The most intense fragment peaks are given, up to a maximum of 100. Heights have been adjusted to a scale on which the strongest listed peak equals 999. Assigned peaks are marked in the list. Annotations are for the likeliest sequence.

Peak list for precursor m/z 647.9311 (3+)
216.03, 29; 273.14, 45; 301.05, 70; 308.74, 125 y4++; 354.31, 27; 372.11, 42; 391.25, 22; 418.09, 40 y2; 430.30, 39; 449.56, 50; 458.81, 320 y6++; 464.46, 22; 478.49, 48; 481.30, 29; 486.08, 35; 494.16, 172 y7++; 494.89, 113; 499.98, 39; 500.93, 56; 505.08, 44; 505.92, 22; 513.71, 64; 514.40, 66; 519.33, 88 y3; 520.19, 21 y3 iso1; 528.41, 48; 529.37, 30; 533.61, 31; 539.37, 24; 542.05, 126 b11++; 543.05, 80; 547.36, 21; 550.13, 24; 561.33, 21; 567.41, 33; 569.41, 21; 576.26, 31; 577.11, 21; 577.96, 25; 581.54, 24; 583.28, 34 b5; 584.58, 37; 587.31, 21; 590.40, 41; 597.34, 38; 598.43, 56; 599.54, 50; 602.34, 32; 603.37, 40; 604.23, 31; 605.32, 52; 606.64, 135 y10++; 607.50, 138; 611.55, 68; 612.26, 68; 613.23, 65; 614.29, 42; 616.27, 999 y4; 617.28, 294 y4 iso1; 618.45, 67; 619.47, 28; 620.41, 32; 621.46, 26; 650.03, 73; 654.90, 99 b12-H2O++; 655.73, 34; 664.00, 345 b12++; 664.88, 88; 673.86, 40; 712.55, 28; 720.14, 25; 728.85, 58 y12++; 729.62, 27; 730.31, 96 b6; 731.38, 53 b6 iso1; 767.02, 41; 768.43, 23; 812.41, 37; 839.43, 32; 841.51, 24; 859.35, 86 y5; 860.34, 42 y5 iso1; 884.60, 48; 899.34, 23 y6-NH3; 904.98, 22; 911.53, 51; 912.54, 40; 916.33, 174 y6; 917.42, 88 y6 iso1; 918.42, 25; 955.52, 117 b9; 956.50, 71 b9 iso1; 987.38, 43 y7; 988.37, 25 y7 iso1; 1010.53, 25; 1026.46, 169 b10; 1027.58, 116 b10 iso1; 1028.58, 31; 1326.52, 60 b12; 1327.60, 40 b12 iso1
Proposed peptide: FNSHPFPGAAGY(+79.97)PTY(+79.97)R
Certainty: confident, 99%
Elemental formula: C84H114N22O28P2 | Precursor error: +3.4 ppm | Backbone bonds with an ion: 9 of 15 | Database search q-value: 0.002 | Source protein: Kin of IRRE-like protein 1 (KIRREL1, Q96J84) | Position in protein: 690-705 | Protein's organism: Homo sapiens | Residues whose order the peaks leave open: F1-H4, P7-A9, Y15-R16

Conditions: The origin of the sample is Homo sapiens. The study identifies direct substrates of the tyrosine phosphatase SHP2 (PTPN11) by combining three phosphoproteomic experiments in SHP2-knockout HEK293 cells re-expressing wild-type or substrate-trapping (C459S/D425A) SHP2 after EGF stimulation. The experiments are pull-down of the trapping mutant complex, global phosphotyrosine profiling, and an in vitro dephosphorylation assay of vanadate-released trapped substrates. DOK1 pull-downs were used for validation. EGF-stimulated HEK293 cells; tryptic digestion; phosphopeptides enriched by PolyMAC after immunoprecipitation, or by PT66 pY antibody plus PolyMAC for global analysis; LC-MS/MS on LTQ Orbitrap Velos; Proteome Discoverer 2.2. Conditions of this sample: strain: HEK293 SHP2 knockout; material: cells; genotype: SHP2 C459S/D425A substrate-trapping mutant; treatment: EGF; extract: SHP2 substrate-trap immunoprecipitation, PolyMAC phosphopeptide enrichment. Enzymatic digestion was performed using trypsin. Recorded with CID fragmentation (instrument: LTQ Orbitrap Velos). Fragments were measured at unit resolution, so match them within 0.5 m/z.